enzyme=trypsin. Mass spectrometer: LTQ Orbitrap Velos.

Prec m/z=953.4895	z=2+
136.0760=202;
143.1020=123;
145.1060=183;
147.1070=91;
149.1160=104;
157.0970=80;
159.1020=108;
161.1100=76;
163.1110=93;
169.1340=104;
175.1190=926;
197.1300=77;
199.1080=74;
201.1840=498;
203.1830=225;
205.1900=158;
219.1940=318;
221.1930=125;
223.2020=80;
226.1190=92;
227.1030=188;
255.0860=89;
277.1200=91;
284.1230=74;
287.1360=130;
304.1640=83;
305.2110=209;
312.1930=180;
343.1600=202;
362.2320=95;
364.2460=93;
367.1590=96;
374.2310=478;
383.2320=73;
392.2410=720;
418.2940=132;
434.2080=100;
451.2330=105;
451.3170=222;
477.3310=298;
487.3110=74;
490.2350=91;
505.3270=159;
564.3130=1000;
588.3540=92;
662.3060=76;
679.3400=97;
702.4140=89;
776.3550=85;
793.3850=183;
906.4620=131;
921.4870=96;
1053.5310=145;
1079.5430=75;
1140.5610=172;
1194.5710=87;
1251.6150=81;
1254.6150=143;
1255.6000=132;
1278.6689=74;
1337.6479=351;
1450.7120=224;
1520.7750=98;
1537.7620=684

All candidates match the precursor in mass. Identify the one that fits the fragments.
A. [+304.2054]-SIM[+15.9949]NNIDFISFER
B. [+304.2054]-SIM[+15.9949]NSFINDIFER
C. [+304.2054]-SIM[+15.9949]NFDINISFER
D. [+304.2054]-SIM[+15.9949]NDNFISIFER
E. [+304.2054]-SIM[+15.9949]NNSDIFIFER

Answer: B
How many b and y ions match? 7 for A, 12 for B, 7 for C, 8 for D and 8 for E.

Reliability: very high
Peak annotations: 564.3130 = y4, 175.1190 = y1, 392.2410 = b1, 1337.6479 = y11-CH4SO, 477.3310 = a2, 305.2110 = cleaved tag, 343.1600 = int(IND), 793.3850 = y6, 1140.5610 = y9, 505.3270 = b2, 1053.5310 = y8, 1254.6150 = y10, 906.4620 = y7, 287.1360 = y2-NH3, 451.2330 = y3, 434.2080 = y3-NH3, 679.3400 = y5, 921.4870 = p-CH4SO++, 364.2460 = a1, 776.3550 = y6-NH3, 304.1640 = y2, 662.3060 = y5-NH3, 1278.6689 = b9-CH4SO, 487.3110 = b2-H2O